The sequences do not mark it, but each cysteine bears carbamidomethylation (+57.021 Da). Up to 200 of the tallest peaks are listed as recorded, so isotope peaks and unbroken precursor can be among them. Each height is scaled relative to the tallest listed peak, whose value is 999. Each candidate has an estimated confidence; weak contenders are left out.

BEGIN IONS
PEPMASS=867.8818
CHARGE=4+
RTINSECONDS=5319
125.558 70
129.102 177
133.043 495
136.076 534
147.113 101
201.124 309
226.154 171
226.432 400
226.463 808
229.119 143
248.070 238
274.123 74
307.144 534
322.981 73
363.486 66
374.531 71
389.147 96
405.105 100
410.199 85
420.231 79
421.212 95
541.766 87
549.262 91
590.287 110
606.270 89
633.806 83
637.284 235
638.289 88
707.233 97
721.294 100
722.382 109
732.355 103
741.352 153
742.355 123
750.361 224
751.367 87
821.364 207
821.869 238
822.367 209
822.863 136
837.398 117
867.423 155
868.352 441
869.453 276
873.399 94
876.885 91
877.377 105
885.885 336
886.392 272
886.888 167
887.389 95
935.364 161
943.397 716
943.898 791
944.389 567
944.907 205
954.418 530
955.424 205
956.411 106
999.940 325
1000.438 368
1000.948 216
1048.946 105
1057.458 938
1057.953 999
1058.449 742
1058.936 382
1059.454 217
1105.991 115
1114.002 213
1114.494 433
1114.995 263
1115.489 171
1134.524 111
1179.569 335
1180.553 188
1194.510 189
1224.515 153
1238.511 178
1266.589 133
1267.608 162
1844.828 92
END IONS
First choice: VGYTTDISGTSCIDLDECSQSPKPCNYICK, confident
Precursor mass error: -0.2 ppm | Explained intensity: 70% | Bonds covered: 18 of 29 | Observed mass: 3467.498 Da | Order not fixed by the main ion series: V1-T4, T5-D6, G9-C12, S19-Q20, P24-Y27
Explained peaks: 129.102 a(2), 133.043 Imm-C(cam), 136.076 Imm-Y, 147.113 y(1), 201.124 internal IS, 226.154 internal PK, 229.119 internal DI, 248.070 internal SC, 274.123 internal CI, 307.144 y(2), 389.147 internal CID, 405.105 internal DEC, 420.231 y(3), 421.212 b(4), 541.766 y(8)^2, 590.287 y(9)^2, 633.806 y(10)^2, 637.284 b(6), 638.289 b(6)+i, 732.355 b(7)-H2O, 741.352 y(12)^2, 750.361 b(7), 751.367 b(7)+i, 821.364 y(13)^2, 821.869 y(13)^2+i, 822.367 y(13)^2+2i, 822.863 y(13)^2+3i, 837.398 b(8), 876.885 y(14)-H2O^2, 885.885 y(14)^2, 886.392 y(14)^2+i, 886.888 y(14)^2+2i, 887.389 y(14)^2+3i, 943.397 y(15)^2, 943.898 y(15)^2+i, 954.418 y(7), 955.424 y(7)+i, 999.940 y(16)^2, 1000.438 y(16)^2+i, 1000.948 y(16)^2+2i, 1048.946 y(17)-NH3^2, 1057.458 y(17)^2, 1057.953 y(17)^2+i, 1058.449 y(17)^2+2i, 1114.002 y(18)^2, 1114.494 y(18)^2+i, 1114.995 y(18)^2+2i, 1115.489 y(18)^2+3i, 1179.569 y(9), 1224.515 b(12)-H2O, 1266.589 y(10)

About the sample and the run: The sample was taken from Homo sapiens. Sample conditions: material: decellularized placental extracellular matrix. Digest: trypsin. Which instrument? Orbitrap Exploris 480.